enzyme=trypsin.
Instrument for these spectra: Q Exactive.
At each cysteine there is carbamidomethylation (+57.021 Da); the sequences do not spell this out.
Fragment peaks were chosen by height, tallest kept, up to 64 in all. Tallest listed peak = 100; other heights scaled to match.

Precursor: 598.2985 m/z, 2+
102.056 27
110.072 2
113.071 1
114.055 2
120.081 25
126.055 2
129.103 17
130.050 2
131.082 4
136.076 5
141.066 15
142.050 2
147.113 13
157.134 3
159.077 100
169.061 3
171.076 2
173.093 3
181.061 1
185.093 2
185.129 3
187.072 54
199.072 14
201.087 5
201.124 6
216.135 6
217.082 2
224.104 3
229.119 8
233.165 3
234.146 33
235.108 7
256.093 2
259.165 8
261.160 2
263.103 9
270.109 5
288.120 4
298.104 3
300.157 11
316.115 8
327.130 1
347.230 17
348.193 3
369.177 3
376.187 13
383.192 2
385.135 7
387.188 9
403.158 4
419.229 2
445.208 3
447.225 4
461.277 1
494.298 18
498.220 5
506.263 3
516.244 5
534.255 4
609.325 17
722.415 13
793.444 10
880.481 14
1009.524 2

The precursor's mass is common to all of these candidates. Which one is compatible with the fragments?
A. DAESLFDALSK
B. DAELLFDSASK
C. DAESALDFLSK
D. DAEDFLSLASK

Candidate C. The matched b and y ions number 8 for A, 6 for B, 11 for C and 6 for D.

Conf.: 99%
What each peak is: 147.113 y1, 234.146 y2, 347.230 y3, 494.298 y4, 609.325 y5, 722.415 y6, 793.444 y7, 880.481 y8, 1009.524 y9, 187.072 b2, 316.115 b3, 129.103 y1-H2O, 216.135 y2-H2O, 169.061 b2-H2O, 298.104 b3-H2O, 385.135 b4-H2O, 159.077 a2, 288.120 a3, 157.134 internal-AL-CO, 173.093 internal-AE-CO, 185.129 internal-AL, 199.072 internal-ES-H2O, 201.087 internal-AE, 201.124 internal-LS, 217.082 internal-ES, 229.119 internal-LD, 233.165 internal-FL-CO, 235.108 internal-DF-CO, 261.160 internal-FL, 263.103 internal-DF, 300.157 internal-ALD, 348.193 internal-FLS, 376.187 internal-LDF, 387.188 internal-SALD, 447.225 internal-ALDF, 102.056 Imm-E, 120.081 Imm-F